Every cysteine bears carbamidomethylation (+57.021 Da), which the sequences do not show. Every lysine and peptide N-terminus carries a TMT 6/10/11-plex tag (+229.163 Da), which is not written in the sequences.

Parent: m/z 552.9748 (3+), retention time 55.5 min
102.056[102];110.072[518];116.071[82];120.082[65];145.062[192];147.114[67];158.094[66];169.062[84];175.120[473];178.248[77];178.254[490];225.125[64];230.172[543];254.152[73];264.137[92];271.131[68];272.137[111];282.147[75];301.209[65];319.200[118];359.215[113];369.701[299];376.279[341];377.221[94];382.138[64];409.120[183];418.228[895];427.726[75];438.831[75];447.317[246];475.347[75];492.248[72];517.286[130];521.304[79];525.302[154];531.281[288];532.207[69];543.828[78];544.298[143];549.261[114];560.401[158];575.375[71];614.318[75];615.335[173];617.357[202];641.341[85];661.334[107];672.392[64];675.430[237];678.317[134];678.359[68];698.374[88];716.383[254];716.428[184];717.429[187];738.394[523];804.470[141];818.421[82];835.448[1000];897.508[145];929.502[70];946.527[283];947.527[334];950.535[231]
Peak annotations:
| m/z | ion |
|---|---|
| 230.17 | whole tag |
| 110.07 | immonium H |
| 376.28 | y1 |
| 716.38 | b5 |
| 447.32 | y2 |
| 675.43 | y4 |
| 615.34 | b4 |
| 560.40 | y3 |
| 544.30 | b3 |
| 804.47 | y5 |
| 549.26 | b8^2 |
| 102.06 | immonium E |
| 698.37 | b5-H2O |
| 301.21 | b1 |
| 382.14 | int(HED) |
Possible sequences:
1. ANEATHEDIAK: 99%
Formula: C65[13C]8H119N17[15N]2O24
Calculated mass: 1655.8884 Da
Protein: Ribonucleoside-diphosphate reductase (Dhaf_0267, B8G0R6)
Termini: one end was not made by the enzyme

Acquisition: The sample derives from Desulfitobacterium hafniense DCB-2. The sample: strain: DCB-2; material: cells; extract: OFF-Gel peptide fraction; fraction: 02. Protease: trypsin. Acquisition details: instrument Orbitrap Fusion Lumos, fragmentation HCD.